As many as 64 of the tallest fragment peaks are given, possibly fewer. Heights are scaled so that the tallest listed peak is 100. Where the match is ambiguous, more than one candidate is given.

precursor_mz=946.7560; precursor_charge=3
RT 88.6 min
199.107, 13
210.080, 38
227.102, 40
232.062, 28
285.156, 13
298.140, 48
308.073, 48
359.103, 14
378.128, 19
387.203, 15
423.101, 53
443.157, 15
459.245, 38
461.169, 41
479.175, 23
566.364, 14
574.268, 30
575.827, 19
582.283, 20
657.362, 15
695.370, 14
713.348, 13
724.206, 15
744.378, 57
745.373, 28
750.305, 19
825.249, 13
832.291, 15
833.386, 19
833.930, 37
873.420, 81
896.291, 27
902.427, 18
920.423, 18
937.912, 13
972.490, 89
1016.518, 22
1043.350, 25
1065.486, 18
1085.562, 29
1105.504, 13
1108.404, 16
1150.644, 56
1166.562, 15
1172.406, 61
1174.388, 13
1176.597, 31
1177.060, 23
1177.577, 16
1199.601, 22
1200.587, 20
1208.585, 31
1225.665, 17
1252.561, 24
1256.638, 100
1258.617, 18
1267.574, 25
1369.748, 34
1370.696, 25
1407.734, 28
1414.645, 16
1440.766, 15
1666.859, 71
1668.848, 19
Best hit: M[+15.9949]C[+57.0215]DPGM[+15.9949]TAFEPEALGNLVEGLDFHR (98%)
Mods: oxidation on M1, carbamidomethylation on C2 and oxidation on M6
Intensity explained: 55%
Backbone bonds with an ion: 16 of 24
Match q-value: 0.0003
Protein match: Calcium/calmodulin-dependent protein kinase type II subunit alpha (Camk2a, P11798)
Residues: 372-396
Precursor neutral mass: 2837.246 Da
Fragment ions: 459.245 (y3), 574.268 (y4), 744.378 (y6), 873.420 (y7), 972.490 (y8), 1085.562 (y9), 1199.601 (y10), 1256.638 (y11), 1440.766 (y13), 1666.859 (y15), 833.930 (y15^2), 1208.585 (y22^2), 308.073 (b2), 423.101 (b3), 724.206 (b6), 825.249 (b7), 896.291 (b8), 1043.350 (b9), 1172.406 (b10), 359.103 (b3-CH4SO), 832.291 (b8-CH4SO), 1108.404 (b10-CH4SO), 199.107 (EP-CO internal), 227.102 (EP internal), 285.156 (LGN internal), 298.140 (PEA internal)

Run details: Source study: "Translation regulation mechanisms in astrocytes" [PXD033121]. Biological source: Mus musculus. Proteins were cut into peptides with trypsin. Fragmentation by HCD; spectra measured on Q Exactive HF.